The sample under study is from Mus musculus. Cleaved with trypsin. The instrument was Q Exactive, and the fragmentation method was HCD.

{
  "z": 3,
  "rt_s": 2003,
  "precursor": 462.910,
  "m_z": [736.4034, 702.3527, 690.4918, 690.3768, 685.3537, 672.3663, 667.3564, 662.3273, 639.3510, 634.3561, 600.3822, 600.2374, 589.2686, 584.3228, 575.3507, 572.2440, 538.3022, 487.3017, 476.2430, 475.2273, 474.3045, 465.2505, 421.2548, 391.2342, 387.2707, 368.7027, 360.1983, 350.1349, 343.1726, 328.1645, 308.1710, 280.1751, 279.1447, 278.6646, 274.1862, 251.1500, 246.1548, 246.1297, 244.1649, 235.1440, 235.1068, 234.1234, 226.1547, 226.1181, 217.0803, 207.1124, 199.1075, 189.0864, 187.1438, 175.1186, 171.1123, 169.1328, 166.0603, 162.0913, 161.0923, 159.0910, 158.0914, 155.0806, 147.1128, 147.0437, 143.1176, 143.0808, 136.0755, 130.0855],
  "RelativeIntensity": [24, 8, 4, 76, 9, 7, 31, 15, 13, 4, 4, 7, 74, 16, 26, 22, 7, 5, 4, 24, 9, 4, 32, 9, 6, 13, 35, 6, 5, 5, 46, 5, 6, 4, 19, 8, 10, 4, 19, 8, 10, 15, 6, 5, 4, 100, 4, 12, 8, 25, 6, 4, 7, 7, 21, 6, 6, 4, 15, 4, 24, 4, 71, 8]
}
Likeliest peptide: [Carbamidomethyl]-IHLYTLNDNAR 0.70; or IH[Carbamidomethyl]LYTLNDNAR 0.15
Same sequence; the site is what is uncertain.
From protein: Fibronectin (Fn1, P11276)
Location: 1971-1981
Peak annotations (first sequence): 175.1186 y1 +R, 246.1548 y2 +A, 360.1983 y3 +N, 475.2273 y4 +D, 589.2686 y5 +N, 702.3527 y6 +L, 171.1123 b1 +[Carbamidomethyl]-I, 308.1710 b2 +H, 421.2548 b3 +L, 584.3228 b4 +Y, 158.0914 y1-NH3, 343.1726 y3-NH3, 572.2440 y5-NH3, 667.3564 b5-H2O, 143.1176 a1, 280.1751 a2, 251.1500 int(HL), 136.0755 Imm-Y